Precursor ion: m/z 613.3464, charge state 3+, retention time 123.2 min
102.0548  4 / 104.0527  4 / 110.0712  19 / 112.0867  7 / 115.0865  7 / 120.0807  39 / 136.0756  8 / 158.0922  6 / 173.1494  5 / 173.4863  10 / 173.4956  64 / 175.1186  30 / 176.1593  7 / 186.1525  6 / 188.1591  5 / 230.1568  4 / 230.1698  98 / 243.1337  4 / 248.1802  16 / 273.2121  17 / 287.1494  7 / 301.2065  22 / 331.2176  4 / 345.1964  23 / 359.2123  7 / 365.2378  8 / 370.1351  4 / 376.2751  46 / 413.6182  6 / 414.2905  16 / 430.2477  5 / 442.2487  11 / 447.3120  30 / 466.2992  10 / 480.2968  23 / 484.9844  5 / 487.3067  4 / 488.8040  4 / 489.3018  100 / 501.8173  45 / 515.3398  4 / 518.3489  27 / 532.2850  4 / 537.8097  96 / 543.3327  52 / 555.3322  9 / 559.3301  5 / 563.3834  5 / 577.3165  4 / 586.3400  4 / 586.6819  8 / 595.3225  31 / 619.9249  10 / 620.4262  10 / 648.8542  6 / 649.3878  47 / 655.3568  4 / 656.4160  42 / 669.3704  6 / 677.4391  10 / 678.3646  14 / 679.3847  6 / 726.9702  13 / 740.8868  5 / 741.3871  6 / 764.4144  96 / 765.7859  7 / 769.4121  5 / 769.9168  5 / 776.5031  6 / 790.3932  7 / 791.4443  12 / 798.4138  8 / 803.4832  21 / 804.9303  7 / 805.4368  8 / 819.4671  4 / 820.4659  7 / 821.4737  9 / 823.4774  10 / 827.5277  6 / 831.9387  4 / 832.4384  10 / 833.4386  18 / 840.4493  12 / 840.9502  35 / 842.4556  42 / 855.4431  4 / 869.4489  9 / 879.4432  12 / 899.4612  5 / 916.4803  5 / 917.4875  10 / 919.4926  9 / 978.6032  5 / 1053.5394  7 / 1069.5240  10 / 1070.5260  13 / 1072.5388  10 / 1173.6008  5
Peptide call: [TMT6plex]-ALELFRN[Deamidated]DMAAK[TMT6plex] [99%]
PTMs: a TMT 6/10/11-plex tag on the N-terminus, deamidation on N7 and a TMT 6/10/11-plex tag on K12
Molecular formula: C76[13C]8H138N18[15N]2O23S
Mass error: +0.0 ppm
Matched intensity: 47%
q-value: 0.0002
Observed mass: 1837.017 Da
Residues whose order the peaks leave open: none
Ion assignments:
376.2751: y1+
447.3120: y2+
518.3489: y3+
649.3878: y4+
764.4144: y5+
879.4432: y6+
769.4121: y11++
301.2065: b1+
414.2905: b2+
543.3327: b3+
656.4160: b4+
803.4832: b5+
480.2968: b6++
537.8097: b7++
595.3225: b8++
273.2121: a1+
515.3398: a3+
532.2850: int LFRN[Deamidated]
102.0548: Imm-E
104.0527: Imm-M
112.0867: Imm-R-NH3
120.0807: Imm-F
230.1698: cleaved tag
769.9168: y11++ iso1

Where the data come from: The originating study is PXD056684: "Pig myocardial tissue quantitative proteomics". The sample was prepared from Sus scrofa domesticus. Recorded for this sample: strain: Large White; material: myocardial tissue. Proteolysis: trypsin. Mass spectrometer: Orbitrap Fusion. Fragmentation method: HCD.